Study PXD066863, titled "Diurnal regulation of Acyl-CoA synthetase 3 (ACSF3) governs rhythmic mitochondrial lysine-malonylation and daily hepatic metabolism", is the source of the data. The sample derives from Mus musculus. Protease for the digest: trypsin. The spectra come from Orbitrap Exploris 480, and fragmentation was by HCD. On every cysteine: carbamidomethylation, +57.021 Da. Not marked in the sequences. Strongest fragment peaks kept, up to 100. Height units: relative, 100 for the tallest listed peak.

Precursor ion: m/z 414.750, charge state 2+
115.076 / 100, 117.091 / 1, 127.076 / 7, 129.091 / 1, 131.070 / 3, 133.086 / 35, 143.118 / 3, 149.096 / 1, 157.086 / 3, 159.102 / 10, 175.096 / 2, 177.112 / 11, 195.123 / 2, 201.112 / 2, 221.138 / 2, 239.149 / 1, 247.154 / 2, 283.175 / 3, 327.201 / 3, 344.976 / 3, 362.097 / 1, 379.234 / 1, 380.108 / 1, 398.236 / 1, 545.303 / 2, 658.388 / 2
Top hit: GLLFSASK[Label:13C(6)] (confidence 0.75)
Precursor neutral mass: 827.485 Da
Peak annotations: 398.236 y4, 545.303 y5, 658.388 y6, 143.118 a2